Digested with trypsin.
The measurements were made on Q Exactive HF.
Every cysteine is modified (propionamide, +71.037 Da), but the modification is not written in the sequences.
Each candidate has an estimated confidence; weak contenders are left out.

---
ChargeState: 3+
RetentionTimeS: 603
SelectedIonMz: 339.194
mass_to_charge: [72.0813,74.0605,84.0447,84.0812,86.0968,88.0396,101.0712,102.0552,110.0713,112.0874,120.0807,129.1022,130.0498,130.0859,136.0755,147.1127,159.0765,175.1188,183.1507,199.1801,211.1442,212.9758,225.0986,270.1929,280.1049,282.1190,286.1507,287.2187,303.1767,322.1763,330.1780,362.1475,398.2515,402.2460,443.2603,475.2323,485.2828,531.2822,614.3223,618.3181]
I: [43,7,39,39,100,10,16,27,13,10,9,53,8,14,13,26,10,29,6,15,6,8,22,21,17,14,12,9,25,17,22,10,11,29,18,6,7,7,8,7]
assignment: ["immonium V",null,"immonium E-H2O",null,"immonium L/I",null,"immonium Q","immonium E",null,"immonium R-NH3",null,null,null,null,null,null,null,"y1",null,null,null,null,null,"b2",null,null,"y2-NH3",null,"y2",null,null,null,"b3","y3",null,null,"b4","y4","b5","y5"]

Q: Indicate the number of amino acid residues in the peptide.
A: A total of 8 residues.

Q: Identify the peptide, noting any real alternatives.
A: RLQSEVQR
Estimated probability: 99%

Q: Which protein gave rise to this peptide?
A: Vesicle-associated membrane protein-associated protein B (VAPB, A2VDZ9), residues 175 to 182; it is shared, with other genes numbering 1.

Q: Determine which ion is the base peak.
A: m/z 86.0968 is immonium L/I: the immonium ion of leucine or isoleucine.

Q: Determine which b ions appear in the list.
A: b2, b3, b4 and b5.

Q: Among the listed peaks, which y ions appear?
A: y1, y2, y3, y4 and y5.